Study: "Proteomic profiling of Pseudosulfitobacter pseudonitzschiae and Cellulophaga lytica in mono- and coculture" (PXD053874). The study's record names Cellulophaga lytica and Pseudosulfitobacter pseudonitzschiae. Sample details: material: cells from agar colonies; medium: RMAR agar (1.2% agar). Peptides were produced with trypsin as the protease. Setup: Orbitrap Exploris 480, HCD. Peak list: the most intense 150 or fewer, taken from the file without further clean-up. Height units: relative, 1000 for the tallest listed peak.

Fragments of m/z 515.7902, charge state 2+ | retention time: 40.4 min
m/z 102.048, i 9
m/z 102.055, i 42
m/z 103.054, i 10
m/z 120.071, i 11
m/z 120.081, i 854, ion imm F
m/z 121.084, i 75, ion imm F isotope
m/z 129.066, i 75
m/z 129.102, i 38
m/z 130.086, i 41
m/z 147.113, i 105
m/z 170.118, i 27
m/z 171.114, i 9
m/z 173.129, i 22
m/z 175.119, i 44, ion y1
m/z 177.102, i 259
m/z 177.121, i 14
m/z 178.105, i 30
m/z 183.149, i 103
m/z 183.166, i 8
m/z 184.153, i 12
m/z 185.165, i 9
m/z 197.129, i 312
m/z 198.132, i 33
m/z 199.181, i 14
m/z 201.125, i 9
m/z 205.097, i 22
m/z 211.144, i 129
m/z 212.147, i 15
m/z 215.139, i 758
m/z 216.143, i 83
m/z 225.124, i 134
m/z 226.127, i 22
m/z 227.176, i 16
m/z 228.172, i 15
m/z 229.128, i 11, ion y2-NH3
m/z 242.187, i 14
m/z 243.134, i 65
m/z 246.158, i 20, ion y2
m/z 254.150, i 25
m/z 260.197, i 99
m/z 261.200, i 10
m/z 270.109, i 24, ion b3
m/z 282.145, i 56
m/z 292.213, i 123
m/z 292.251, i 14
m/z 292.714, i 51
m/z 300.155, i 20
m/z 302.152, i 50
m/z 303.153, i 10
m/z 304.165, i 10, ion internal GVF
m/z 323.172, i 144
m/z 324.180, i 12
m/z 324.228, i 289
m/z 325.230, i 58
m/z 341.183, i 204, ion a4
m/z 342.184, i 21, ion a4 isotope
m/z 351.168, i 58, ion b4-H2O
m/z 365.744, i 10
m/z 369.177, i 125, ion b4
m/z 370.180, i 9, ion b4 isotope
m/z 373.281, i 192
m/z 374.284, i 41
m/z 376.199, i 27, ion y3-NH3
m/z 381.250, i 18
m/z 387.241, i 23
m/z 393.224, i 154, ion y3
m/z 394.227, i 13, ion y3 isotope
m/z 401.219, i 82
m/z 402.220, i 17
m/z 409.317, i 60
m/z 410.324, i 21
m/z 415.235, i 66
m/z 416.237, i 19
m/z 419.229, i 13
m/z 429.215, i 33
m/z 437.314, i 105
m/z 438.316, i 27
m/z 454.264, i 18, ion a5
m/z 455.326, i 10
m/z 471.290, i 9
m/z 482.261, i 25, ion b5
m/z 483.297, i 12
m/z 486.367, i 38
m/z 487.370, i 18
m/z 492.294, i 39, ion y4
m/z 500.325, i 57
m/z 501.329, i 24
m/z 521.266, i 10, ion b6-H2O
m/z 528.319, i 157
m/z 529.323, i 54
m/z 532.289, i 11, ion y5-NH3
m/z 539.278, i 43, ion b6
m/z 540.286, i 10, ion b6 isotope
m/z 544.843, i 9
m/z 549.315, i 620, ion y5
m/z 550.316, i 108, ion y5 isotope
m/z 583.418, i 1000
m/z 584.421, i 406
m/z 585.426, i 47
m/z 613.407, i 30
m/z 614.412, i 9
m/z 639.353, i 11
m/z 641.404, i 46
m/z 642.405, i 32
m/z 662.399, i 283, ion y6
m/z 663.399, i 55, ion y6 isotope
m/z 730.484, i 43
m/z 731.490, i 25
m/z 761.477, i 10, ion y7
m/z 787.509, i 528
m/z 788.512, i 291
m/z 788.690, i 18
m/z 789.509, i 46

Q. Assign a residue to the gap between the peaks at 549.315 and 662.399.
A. Between the peaks lies a gap of 113.084, matching leucine or isoleucine (L/I), for which the residue mass is 113.084.

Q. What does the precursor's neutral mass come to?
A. M = (m/z − 1.00728) × 2 = 1029.566 Da.

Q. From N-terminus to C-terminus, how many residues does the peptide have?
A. It has 10 residues.

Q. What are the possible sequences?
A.
#1 [Gln->pyro-Glu]-QGTVLGVFAR (near certain)
Probable co-eluting peptide: EIGFPILIK, charge 2, m/z 515.32; its peaks: 147.113 [y1] | 243.134 [b2] | 260.197 [y2] | 300.155 [b3] | 373.281 [y3] | 486.367 [y4] | 583.418 [y5] | 730.484 [y6] | 787.509 [y7]